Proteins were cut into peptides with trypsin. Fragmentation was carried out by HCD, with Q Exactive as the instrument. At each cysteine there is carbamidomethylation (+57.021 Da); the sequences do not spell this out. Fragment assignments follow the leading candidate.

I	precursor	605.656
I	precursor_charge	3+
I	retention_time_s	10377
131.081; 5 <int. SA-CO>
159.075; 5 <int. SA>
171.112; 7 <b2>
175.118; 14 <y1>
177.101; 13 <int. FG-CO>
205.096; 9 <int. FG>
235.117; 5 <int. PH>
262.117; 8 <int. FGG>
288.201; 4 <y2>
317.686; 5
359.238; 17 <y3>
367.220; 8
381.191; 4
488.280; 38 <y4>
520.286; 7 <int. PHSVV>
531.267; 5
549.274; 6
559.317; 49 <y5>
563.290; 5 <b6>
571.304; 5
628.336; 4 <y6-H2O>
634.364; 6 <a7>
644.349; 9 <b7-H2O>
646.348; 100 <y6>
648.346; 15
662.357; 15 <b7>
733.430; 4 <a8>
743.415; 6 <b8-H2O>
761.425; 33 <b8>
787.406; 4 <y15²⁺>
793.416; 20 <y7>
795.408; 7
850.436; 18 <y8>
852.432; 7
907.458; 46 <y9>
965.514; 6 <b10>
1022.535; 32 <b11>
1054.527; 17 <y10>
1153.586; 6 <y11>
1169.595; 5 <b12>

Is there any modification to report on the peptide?
The answer is no.

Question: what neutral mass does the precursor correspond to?
1813.946 Da, where the mass equals 3 times (m/z − 1.00728).

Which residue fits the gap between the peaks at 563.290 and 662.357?
gap=99.067; residue=valine (V); residue mass=99.068

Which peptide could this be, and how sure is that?
1. IGAPHSVVFGGFSAEALR [very strong]

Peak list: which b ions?
b2, b6, b7, b8, b10, b11 and b12.

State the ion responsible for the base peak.
The peak at m/z 646.348 is y6: the last 6 residues (SAEALR), charge 1+.

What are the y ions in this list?
y1, y2, y3, y4, y5, y6, y7, y8, y9, y10, y11 and y15.